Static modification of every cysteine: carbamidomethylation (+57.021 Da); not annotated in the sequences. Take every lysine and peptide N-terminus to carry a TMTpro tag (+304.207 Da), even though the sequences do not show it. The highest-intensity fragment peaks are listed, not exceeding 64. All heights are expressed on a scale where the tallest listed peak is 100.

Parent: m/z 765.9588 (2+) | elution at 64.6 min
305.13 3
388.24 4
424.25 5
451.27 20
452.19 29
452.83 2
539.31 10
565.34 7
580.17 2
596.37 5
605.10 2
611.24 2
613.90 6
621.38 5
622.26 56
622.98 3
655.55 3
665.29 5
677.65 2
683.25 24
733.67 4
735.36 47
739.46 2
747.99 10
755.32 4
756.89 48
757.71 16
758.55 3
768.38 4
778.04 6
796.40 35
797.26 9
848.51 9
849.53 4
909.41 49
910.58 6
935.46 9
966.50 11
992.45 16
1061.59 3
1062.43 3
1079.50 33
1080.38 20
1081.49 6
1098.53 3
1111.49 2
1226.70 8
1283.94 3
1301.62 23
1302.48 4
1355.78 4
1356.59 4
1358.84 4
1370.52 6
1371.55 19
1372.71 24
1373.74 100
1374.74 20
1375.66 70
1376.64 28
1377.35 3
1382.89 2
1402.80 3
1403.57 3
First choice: FSGSILGNK
Chance of being right: 90%
Alternative assignments: FSGSLIGNK (prob. 10%)
Leucine and isoleucine cannot be told apart here.
Precursor mass error: -2.1 ppm
Backbone bonds with an ion: 8 of 8
Protein: Immunoglobulin lambda variable 8-61 (IGLV8-61, A0A075B6I0)
Observed mass: 1529.903 Da
Order not shown by the fragments: none
Peak annotations (best match):
622.26	y3
909.41	b6
756.89	precursor-H2O^2
735.36	y4
796.40	b5
1079.50	y8
452.19	b1
683.25	b4
451.27	y1
1080.38	y8 M+1
992.45	y7
966.50	b7
539.31	b2
848.51	y5
797.26	b5 M+1
935.46	y6
565.34	y2
910.58	b6 M+1
424.25	a1
596.37	b3
665.29	b4-H2O
849.53	y5 M+1
768.38	a5
1061.59	y8-H2O

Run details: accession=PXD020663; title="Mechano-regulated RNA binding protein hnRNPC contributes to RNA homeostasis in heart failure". Sampled organism(s): Homo sapiens. Protease: trypsin. Data were collected with CID fragmentation on Orbitrap Fusion Lumos. Fragments were measured at unit resolution, so match them within 0.5 m/z.